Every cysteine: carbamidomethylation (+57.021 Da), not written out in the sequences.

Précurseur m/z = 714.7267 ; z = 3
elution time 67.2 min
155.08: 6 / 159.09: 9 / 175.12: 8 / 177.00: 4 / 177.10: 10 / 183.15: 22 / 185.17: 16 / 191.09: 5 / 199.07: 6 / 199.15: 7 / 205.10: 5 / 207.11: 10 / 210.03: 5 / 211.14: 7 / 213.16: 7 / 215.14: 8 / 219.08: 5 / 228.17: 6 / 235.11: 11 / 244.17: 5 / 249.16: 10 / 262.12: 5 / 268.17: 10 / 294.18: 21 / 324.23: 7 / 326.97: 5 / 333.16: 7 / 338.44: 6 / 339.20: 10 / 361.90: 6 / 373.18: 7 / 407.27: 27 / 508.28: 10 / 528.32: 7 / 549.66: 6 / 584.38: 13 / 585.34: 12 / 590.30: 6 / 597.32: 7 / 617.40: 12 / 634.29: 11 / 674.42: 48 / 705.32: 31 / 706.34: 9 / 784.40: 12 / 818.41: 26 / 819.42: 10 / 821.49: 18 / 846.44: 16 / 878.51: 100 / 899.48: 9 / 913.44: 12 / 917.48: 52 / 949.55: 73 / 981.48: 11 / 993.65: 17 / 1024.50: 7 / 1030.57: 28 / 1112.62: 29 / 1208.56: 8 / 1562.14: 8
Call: IVKN[Deamidated]EGFGALYAGFGPILFK (90%)
Monoisotopic mass: 2141.1561 Da | Precursor error: +1.0 ppm | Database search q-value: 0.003 | Protein: Mitochondrial phosphate carrier protein (FUG_LOCUS55219, A0A4U9EVN5) | Location: 222-241 | Measured neutral mass: 2141.158 Da
Peak assignments:
mz,ion
155.08,internal GP
177.10,internal GF-CO
183.15,internal PI-CO
185.17,a2
205.10,internal GF
207.11,internal YA-CO
211.14,internal PI
213.16,b2
228.17,internal VK
235.11,internal YA
262.12,internal GFG
268.17,internal GPI
294.18,y2
324.23,b3-NH3
333.16,internal GFGA
407.27,y3
597.32,b11++
617.40,y5
674.42,y6
821.49,y7
846.44,b8
878.51,y8
899.48,b9-H2O
917.48,b9
949.55,y9
1030.57,b10
1112.62,y10

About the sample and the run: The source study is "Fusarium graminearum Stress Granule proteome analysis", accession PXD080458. Organism(s): Fusarium graminearum. Experimental condition: extract: stress granule-enriched fraction. Peptides were produced with trypsin as the protease. MS/MS acquired on Q Exactive.